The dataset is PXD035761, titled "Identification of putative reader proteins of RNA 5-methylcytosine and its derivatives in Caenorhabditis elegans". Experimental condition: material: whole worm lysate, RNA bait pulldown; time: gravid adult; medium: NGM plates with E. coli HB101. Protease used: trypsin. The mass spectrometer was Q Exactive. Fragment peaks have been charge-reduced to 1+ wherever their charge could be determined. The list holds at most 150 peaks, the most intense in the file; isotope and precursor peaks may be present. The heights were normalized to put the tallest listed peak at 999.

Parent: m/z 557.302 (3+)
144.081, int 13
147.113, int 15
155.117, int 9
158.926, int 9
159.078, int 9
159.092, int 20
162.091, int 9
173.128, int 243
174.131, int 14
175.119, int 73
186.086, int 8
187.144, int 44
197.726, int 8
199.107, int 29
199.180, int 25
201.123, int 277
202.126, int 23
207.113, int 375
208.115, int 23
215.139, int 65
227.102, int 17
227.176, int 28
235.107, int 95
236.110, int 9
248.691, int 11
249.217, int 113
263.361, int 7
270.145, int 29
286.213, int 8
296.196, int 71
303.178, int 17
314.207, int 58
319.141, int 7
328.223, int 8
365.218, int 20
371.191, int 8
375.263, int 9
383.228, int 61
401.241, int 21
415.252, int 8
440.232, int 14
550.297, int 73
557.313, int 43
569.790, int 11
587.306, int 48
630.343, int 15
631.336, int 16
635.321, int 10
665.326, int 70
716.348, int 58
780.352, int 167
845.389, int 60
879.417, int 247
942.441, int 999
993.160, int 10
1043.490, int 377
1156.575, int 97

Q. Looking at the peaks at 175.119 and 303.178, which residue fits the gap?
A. Delta = 128.059; match: glutamine (Q) (residue mass 128.059).

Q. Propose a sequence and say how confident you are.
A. LSISIITPEEFHQR
Est. probability: 99%

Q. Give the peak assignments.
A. 173.128 [a2], 174.131 [a2+i], 175.119 [y1], 187.144 [internal IT-CO], 199.107 [internal TP], 199.180 [internal II-CO], 201.123 [b2], 202.126 [b2+i], 215.139 [internal IT], 227.102 [internal PE], 227.176 [internal II], 286.213 [a3], 296.196 [b3-H2O], 303.178 [y2], 314.207 [b3], 328.223 [internal IIT], 383.228 [b4-H2O], 401.241 [b4], 415.252 [internal SIIT], 440.232 [y3], 569.790 [y9-H2O^2], 587.306 [y4], 716.348 [y5], 845.389 [y6], 942.441 [y7], 1043.490 [y8], 1156.575 [y9]

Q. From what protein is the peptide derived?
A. Kynureninase (kynu-1, Q18026), residues 400 to 413.

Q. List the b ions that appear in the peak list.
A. b2, b3 and b4.

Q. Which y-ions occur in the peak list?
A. y1, y2, y3, y4, y5, y6, y7, y8 and y9.